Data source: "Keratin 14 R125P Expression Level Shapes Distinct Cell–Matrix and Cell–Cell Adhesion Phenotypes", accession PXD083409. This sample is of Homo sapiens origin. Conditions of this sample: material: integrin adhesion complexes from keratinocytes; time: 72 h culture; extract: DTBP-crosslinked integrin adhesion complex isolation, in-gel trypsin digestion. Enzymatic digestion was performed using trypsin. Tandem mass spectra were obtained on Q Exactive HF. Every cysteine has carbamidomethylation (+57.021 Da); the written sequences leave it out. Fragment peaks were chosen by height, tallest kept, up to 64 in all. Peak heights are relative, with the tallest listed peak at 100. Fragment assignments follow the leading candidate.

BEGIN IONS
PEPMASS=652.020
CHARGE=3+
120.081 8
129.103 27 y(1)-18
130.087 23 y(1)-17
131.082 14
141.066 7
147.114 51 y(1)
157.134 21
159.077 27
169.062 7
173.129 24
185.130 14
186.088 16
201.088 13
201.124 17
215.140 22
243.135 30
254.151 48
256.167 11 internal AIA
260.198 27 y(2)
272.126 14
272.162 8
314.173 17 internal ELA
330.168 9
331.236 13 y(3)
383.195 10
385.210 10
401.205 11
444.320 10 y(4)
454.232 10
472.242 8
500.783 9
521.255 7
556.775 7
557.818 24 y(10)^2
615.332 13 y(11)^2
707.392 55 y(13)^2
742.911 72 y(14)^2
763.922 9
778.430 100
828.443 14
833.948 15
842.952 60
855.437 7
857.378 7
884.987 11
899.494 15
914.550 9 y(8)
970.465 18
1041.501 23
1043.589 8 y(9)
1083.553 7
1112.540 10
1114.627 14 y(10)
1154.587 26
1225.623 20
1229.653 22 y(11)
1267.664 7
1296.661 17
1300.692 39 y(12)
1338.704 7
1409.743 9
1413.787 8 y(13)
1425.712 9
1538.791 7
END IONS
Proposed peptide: NLQNAIADAEQRGELALK
Estimated confidence: 99%
Alternative assignments: nothing close
Modifications: none; Chemical formula: C82H140N26O29; Monoisotopic mass: 1953.0280 Da; Bond coverage: 11 of 17; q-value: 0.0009; Organism: Homo sapiens; Measured neutral mass: 1953.038 Da